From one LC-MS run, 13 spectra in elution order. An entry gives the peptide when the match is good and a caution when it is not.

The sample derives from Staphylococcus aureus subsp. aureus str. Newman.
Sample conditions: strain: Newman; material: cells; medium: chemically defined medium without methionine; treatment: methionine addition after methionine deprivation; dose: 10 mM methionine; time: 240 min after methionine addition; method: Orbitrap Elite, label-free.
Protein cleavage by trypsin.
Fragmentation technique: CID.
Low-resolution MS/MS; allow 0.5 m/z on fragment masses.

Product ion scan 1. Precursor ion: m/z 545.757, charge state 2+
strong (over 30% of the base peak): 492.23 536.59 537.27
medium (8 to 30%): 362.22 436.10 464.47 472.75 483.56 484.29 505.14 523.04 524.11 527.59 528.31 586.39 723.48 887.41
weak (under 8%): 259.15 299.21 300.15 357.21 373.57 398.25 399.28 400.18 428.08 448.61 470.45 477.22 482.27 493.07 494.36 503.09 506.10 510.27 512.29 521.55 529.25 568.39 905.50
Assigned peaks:
  428.08 y3 +SH(cam)K
  586.39 y5 +GT
  723.48 y6 +H
  362.22 y6++
  436.10 y7++ +F
  464.47 y8++ +G
  505.14 b4
  472.75 b8++
  512.29 y4-NH3
  568.39 y5-H2O
  477.22 a4
  536.59 precursor-H2O++
  506.10 b4 isotope
Leading candidate: YGFHGTSH(cam)K
How sure: 0.65
Close rivals: YGFHGTSHK(cam) (0.05)
The doubt is over which residue is modified.

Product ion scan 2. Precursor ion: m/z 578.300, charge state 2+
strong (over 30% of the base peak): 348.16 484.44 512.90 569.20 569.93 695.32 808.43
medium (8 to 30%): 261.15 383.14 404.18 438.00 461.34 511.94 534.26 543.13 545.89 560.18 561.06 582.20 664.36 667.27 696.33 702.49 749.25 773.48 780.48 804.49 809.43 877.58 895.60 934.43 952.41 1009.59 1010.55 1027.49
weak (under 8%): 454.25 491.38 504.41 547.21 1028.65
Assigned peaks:
  261.15 y3 +GGK
  348.16 y4 +S
  461.34 y5 +I
  702.49 y8 +GAI
  773.48 y9 +A
  484.44 y10++ +H(cam)
  512.90 y11++ +G
  383.14 b3 +MGH(cam)
  454.25 b4 +A
  582.20 b6 +GA
  695.32 b7 +I
  808.43 b8 +I
  895.60 b9 +S
  952.41 b10 +G
  1009.59 b11 +G
  934.43 b10-H2O
  780.48 a8
  569.20 precursor-H2O++
  696.33 b7 isotope
  809.43 b8 isotope
  1010.55 b11 isotope
Leading candidate: MGH(cam)AGAIISGGK
How sure: 0.65
Close rivals: (cam)-MGHAGAIISGGK (0.10)
The doubt is over which residue is modified.

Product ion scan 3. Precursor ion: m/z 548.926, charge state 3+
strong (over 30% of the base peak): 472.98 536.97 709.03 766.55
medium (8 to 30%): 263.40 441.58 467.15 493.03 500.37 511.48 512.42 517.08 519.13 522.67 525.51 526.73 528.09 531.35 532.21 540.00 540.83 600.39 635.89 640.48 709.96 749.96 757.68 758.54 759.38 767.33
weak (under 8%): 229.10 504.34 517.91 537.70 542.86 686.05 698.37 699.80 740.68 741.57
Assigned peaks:
  525.51 y4
  263.40 y4++
  640.48 y5 +D
  600.39 y9++
  709.03 y11++ +GC(cam)
  472.98 y11+++
  766.55 y12++ +N(deam)
  511.48 y12+++
  229.10 b2 +IN(deam)
  686.05 b11++
  749.96 b12++ +K
  699.80 y11-H2O++
Leading candidate: IN(deam)GC(cam)HYC(cam)VDIHKK
How sure: 0.98
Backbone bonds with an ion: 7 of 12; From protein: Alkylhydroperoxidase AhpD family protein (NWMN_2371, A0A0H3KIR5)

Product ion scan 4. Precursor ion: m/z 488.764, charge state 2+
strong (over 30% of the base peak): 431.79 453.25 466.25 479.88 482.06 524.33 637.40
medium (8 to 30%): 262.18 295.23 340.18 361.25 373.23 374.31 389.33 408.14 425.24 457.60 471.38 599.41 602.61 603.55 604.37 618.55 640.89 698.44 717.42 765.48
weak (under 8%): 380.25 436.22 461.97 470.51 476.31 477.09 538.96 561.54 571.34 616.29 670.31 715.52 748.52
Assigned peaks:
  262.18 y2 +SR
  361.25 y3 +V
  524.33 y4 +Y
  637.40 y5 +I
  765.48 y6 +Q
  431.79 y7++ +P
  340.18 b3 +(cam)-GPQ
  453.25 b4 +I
  616.29 b5 +Y
  715.52 b6 +V
  748.52 y6-NH3
  436.22 b4-NH3
  599.41 b5-NH3
  698.44 b6-NH3
  425.24 a4
  479.88 precursor-H2O++
Leading candidate: (cam)-GPQIYVSR
How sure: 0.80

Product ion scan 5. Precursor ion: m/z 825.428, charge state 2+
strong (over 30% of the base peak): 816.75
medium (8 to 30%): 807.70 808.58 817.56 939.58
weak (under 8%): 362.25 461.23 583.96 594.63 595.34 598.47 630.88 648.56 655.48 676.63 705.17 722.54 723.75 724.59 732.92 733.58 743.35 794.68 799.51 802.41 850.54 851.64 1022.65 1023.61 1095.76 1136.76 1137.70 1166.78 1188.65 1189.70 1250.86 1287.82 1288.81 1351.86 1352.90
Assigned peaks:
  362.25 y3 +TNK
  722.54 y6 +NFV
  850.54 y7 +K
  1022.65 y9 +GD
  733.58 y13++
  816.75 precursor-H2O++
  851.64 y7 isotope
Leading candidate: AILTNN(deam)GDKNFVTNK
How sure: 0.40
Close rivals: AILTNNGDKNFVTNK isolated at M+1 (0.20); AILTNNGDKN(deam)FVTNK (0.15); AILTN(deam)NGDKNFVTNK (0.10)
From protein: Manganese transport regulator (feoA, A0A0H3K6K5)

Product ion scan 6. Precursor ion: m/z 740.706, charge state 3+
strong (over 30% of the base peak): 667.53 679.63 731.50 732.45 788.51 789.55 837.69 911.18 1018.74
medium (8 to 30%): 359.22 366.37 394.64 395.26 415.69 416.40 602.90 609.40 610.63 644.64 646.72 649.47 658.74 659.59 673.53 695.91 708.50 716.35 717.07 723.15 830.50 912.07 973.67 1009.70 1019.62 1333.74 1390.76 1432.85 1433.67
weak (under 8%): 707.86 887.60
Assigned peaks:
  359.22 y3 +PSR
  731.50 y6 +PFK
  366.37 y6++
  830.50 y7 +V
  658.74 y12++
  716.35 y13++ +D
  837.69 y15++ +GK(cam)
  911.18 y16++ +F
  1018.74 y18++ +SQ
  679.63 y18+++
  395.26 b7++
  602.90 b11++
  1390.76 b13 +GE
  695.91 b13++
  1009.70 y18-H2O++
  887.60 b8-NH3
  732.45 y6 isotope
Leading candidate: ALSQFGK(cam)DGNEGEVPFKPSR
How sure: 0.35

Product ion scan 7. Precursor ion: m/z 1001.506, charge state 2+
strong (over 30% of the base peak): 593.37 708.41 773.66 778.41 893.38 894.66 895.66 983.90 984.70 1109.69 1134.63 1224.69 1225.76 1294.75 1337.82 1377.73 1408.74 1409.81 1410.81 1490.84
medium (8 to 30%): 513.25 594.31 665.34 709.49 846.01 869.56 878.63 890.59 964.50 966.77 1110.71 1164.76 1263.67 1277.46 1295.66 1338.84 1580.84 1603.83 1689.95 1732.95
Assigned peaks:
  593.37 y5
  708.41 y6 +N(deam)
  878.63 y8 +GI
  1109.69 y10 +AC(cam)
  1224.69 y11 +D
  1337.82 y12 +I
  1408.74 y13 +A
  773.66 y14++ +H
  1689.95 y16 +SG
  665.34 b7
  778.41 b8 +I
  893.38 b9 +D
  964.50 b10 +A
  1294.75 b13 +C(cam)GI
  1409.81 b14 +N(deam)
  1164.76 b12-NH3
  1277.46 b13-NH3
  709.49 y6 isotope
  1110.71 y10 isotope
  1225.76 y11 isotope
  1295.66 b13 isotope
  1338.84 y12 isotope
  1410.81 b14 isotope
Leading candidate: NVVSGHAIDAC(cam)GIN(deam)GLYIK
How sure: 0.99
Backbone bonds with an ion: 10 of 18; From protein: Rhamnogalacturonase A/B/Epimerase-like pectate lyase domain-containing protein (NWMN_1855, A0A0H3KHK9)

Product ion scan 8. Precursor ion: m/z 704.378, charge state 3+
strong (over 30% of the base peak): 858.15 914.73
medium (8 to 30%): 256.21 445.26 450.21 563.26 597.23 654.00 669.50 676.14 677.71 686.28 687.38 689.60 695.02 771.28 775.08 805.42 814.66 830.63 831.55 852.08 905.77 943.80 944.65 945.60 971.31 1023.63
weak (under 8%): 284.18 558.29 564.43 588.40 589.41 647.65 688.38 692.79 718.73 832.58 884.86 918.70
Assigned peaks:
  450.21 y3 +C(cam)DR
  563.26 y4 +I
  676.14 y5 +L
  805.42 y6 +E
  918.70 y7 +I
  771.28 y12++
  814.66 y13++ +S
  858.15 y14++ +S
  914.73 y15++ +I
  971.31 y16++ +L
  284.18 b2 +(cam)-IL
  597.23 b10++
  654.00 b11++ +I
  718.73 b12++ +E
  775.08 b13++ +L
  831.55 b14++ +I
  588.40 b10-H2O++
  256.21 a2
  564.43 y4 isotope
Leading candidate: (cam)-ILISSHKLEDIELIC(cam)DR
How sure: 0.85
Backbone bonds with an ion: 10 of 16; From protein: ABC transporter ATP-binding protein (NWMN_1867, A0A0H3K9G3)

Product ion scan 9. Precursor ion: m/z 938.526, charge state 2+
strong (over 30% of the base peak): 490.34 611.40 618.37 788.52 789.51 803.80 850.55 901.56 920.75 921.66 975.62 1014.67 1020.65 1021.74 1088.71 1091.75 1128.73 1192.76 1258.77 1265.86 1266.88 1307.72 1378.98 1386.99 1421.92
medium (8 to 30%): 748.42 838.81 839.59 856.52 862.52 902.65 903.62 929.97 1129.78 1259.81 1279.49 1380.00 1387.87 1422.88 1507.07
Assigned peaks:
  490.34 y4
  618.37 y5 +Q
  788.52 y7 +GI
  901.56 y8 +L
  1014.67 y9 +L
  1128.73 y10 +N
  1265.86 y11 +H
  1378.98 y12 +I
  1507.07 y13 +Q
  803.80 y14++ +V
  611.40 b6
  748.42 b7 +H
  862.52 b8 +N
  975.62 b9 +L
  1088.71 b10 +L
  1258.77 b12 +GI
  1386.99 b13 +Q
  789.51 y7 isotope
  902.65 y8 isotope
  1129.78 y10 isotope
  1259.81 b12 isotope
  1266.88 y11 isotope
  1380.00 y12 isotope
  1387.87 b13 isotope
Leading candidate: (cam)-AAAVQIHNLLGIQPFAR
How sure: 0.30

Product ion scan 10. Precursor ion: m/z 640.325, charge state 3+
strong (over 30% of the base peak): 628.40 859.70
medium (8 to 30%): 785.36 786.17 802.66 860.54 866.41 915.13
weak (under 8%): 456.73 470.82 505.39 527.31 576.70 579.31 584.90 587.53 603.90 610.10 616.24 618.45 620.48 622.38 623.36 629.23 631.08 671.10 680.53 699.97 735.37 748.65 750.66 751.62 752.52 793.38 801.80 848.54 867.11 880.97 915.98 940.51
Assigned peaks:
  579.31 y5
  680.53 y6 +T
  751.62 y7 +A
  866.41 y8 +D
  793.38 b6
  940.51 b7 +F
  527.31 b8++ +I
  786.17 b13-H2O++
Leading candidate: (cam)-LNHQQDFIDATFTALK
How sure: 0.20
Close rivals: LNH(cam)QQDFIDATFTALK (0.15)
The doubt is over which residue is modified.

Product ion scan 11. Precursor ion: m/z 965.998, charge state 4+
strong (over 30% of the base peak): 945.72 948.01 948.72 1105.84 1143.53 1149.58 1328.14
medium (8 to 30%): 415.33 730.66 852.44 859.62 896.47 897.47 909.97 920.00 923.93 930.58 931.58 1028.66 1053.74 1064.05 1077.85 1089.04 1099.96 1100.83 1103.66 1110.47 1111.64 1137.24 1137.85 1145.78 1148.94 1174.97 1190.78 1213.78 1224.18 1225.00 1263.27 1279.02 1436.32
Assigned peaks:
  415.33 y4
  730.66 y7 +TTL
  859.62 y8 +E
  1103.66 y10 +LM
  1149.58 b31+++
  1028.66 b9-NH3
  896.47 y25+++ or b24+++
  1174.97 y11 or b10
Leading candidate: NEGFQELVKEIANQVLDTKAETVEALMETTLPNGK isolated at M+1
How sure: 0.80

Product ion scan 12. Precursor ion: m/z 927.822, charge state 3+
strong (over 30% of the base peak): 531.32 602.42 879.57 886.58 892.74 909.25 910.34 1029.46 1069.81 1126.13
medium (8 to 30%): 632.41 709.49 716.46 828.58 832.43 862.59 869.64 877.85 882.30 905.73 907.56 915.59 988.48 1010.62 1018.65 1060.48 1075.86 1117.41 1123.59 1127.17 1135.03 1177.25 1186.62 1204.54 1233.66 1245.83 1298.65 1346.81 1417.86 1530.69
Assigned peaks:
  531.32 y5
  602.42 y6 +A
  716.46 y7 +N
  879.57 y8 +Y
  1010.62 y9 +M
  1123.59 y10 +L
  1075.86 y20++
  1245.83 y23++ +INL
  632.41 b5
  1233.66 b11
  1346.81 b12 +L
  886.58 b16++
  1126.13 b20++
  862.59 y8-NH3
  1117.41 b20-H2O++
  709.49 b13++ or y13-H2O++
  1417.86 b13 or y13-H2O
Leading candidate: (cam)-SFINLSQTVGELAIQLMYNAPSSIK
How sure: 0.65

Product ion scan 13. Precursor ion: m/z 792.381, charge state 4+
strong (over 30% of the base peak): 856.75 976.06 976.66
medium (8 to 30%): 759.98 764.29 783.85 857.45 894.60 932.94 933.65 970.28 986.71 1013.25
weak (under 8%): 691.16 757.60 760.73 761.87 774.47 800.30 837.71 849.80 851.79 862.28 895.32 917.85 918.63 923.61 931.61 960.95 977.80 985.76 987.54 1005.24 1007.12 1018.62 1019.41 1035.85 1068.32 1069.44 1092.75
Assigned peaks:
  917.85 y15++
  1092.75 y18++ +LVH
  856.75 y22+++
  894.60 y23+++ +I
  932.94 y24+++ +D
  759.98 b14++
  976.06 b17++ or y25+++
  986.71 y16++ or y8
Leading candidate: IQEDIGLDVLVHGEFERN(deam)DMVEFFGEK
How sure: 0.35